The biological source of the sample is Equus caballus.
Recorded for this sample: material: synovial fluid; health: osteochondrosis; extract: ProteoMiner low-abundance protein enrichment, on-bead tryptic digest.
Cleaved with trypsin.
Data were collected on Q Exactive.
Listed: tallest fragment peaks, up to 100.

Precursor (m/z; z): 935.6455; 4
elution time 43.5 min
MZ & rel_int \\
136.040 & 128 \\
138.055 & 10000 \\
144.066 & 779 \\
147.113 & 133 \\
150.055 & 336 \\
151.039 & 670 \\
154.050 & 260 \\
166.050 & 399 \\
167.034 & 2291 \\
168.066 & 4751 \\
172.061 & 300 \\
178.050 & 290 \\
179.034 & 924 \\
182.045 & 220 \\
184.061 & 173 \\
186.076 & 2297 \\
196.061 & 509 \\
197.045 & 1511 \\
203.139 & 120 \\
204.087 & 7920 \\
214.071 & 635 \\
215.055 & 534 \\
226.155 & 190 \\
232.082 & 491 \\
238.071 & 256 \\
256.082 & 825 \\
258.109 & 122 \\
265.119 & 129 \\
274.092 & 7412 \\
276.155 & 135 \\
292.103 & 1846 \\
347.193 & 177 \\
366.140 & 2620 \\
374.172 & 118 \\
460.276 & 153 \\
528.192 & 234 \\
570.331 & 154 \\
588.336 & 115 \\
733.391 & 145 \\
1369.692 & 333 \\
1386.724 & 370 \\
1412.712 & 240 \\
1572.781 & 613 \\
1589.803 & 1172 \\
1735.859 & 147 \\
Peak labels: 138.055 HexNAc fragment oxonium; 144.066 HexNAc fragment oxonium; 147.113 y1; 168.066 HexNAc-2H2O oxonium; 186.076 HexNAc-H2O oxonium; 204.087 HexNAc oxonium; 258.109 b2; 274.092 NeuAc-H2O oxonium; 276.155 y2; 292.103 NeuAc oxonium; 347.193 y3; 366.140 HexHexNAc oxonium; 460.276 y4; 528.192 Hex2HexNAc oxonium; 570.331 y5-H2O; 588.336 y5; 1386.724 Y0; 1589.803 Y1; 1735.859 Y1+Fuc
Candidate: QELN[+2350.8304]NSLQLAEK selected as M+2
Conf.: probable
Other candidates: n/a
Calculated mass: 3736.5454 Da | Explained intensity: 76% | Bonds covered: 6 of 11 | Source protein: Clusterin (CLU, Q29482) | Protein's organism: Equus caballus | Measured neutral mass: 3738.553 Da (M+2 peak)